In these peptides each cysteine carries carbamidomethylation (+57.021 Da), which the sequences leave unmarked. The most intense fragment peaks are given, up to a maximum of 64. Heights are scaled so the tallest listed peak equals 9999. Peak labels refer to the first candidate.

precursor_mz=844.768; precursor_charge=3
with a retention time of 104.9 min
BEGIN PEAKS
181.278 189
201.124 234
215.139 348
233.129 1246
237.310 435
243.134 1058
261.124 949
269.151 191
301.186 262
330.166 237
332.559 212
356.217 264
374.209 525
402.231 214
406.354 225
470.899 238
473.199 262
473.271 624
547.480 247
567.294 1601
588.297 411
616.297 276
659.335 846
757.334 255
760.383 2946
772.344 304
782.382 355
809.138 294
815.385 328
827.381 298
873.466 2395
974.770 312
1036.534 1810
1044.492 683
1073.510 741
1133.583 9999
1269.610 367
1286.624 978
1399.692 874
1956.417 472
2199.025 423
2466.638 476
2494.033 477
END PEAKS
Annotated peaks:
m/z 301.186: y3
m/z 402.231: y4
m/z 473.271: y5
m/z 588.297: y6
m/z 659.335: y7
m/z 760.383: y8
m/z 873.466: y9
m/z 1036.534: y10
m/z 1133.583: y11
m/z 567.294: y11 2+
m/z 243.134: b2
m/z 356.217: b3
m/z 1073.510: b10
m/z 1286.624: b12
m/z 1399.692: b13
m/z 215.139: a2
m/z 201.124: internal LS
m/z 233.129: internal PY-CO
m/z 261.124: internal PY
m/z 330.166: internal ELS
m/z 374.209: internal LPY
m/z 473.199: internal QQTD
Rank 1: IELSSAQQTDVNLPYITADATGPK (firm)
Modifications: none
Molecular formula: C110H178N28O40
Stretches of unproven order: I1-E2, S4-D10, V11-N12, G22-K24

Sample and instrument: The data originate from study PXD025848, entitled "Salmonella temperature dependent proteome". Organism of origin: Salmonella enterica subsp. enterica serovar Typhimurium str. 14028S. Sample details: strain: 14028s (NCTC 12023); genotype: wild type; material: whole cell lysate; treatment: growth temperature 20 °C; medium: LB medium. Cleavage enzyme: trypsin. Spectra were acquired on Q Exactive.